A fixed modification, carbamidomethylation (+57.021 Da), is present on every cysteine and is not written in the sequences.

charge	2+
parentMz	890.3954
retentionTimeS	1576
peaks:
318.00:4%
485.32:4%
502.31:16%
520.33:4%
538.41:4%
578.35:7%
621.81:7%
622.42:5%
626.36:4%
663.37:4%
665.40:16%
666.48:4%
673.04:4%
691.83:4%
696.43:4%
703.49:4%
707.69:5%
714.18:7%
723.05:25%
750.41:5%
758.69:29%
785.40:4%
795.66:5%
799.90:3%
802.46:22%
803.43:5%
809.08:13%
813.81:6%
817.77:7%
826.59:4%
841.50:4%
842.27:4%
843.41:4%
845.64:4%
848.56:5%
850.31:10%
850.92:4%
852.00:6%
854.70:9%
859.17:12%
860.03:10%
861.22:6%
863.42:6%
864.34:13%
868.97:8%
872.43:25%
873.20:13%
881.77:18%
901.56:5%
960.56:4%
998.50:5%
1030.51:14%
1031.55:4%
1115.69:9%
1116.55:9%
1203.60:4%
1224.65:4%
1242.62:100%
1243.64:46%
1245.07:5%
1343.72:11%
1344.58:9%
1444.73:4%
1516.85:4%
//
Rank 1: YTATTPDEVHSE[+14.0157]CQK
ID confidence: highly likely, 85%
Modified residues: methylation on E12; Formula: C74H114N20O29S; Bonds covered: 10 of 14; Neutral mass: 1778.776 Da
Fragment ions: 520.33 b5-H2O, 538.41 b5, 578.35 y4, 621.81 y10++, 665.40 y5, 666.48 y5 isotope, 723.05 y12++, 750.41 b7, 758.69 y13++, 785.40 y6-NH3, 802.46 y6, 803.43 y6 isotope, 809.08 y14++, 881.77 p-H2O++, 901.56 y7, 960.56 b9-H2O, 1030.51 y8, 1031.55 y8 isotope, 1115.69 b10, 1224.65 y10-H2O, 1242.62 y10, 1243.64 y10 isotope, 1343.72 y11, 1344.58 y11 isotope, 1444.73 y12

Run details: Organism(s): Canis lupus familiaris. The study asks which apical surface proteins of polarized canine epithelial cells bind extracellular galectin 8, which lengthens primary cilia. Apical proteins were biotinylated, incubated with GST-galectin 8, purified by two-step affinity purification and identified by GeLC-MS/MS in two independent experiments. The protease here was trypsin. Instrument used: LTQ Orbitrap Elite. Fragmentation used: CID. Fragment masses are of low resolution, good to about 0.5 m/z.